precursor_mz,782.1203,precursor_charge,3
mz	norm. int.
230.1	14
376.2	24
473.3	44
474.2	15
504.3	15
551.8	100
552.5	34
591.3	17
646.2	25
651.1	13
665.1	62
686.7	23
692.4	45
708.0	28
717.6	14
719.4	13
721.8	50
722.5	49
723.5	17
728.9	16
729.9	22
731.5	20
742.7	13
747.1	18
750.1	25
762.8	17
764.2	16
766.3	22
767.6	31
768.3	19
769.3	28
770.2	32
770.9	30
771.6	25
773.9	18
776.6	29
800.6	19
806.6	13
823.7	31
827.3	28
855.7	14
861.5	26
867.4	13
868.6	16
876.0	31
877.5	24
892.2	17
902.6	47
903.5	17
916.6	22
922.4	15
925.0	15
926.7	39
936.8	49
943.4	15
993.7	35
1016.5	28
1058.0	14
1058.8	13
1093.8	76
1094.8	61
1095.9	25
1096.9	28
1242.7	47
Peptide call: [+229.1629]-EWTVK[+229.1629]PENPLTSQK[+229.1629]
Match probability: 99%
Formula: C98[13C]12H177N22[15N]3O30
Matched intensity: 36%
Cleavages seen: 11 of 13
Observed mass: 2343.339 Da
Peak labels:
mz,ion
376.2,y1+
504.3,y2+
551.8,b5++
591.3,y3+
646.2,b3+
665.1,b7++
692.4,y4+
721.8,b8++
770.2,b9++
800.6,y10++
827.3,b10++
868.6,b11-H2O++
877.5,b11++
902.6,y6+
903.5,y6+ 13C
993.7,y13++
1016.5,y7+
1242.7,y9+

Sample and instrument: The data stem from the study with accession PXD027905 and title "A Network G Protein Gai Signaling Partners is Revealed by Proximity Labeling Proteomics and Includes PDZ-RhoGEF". The sample was prepared from Homo sapiens. The peptides result from digestion with trypsin. Spectra from Orbitrap Fusion, fragmentation method CID. Fragment m/z values are accurate only to about 0.5.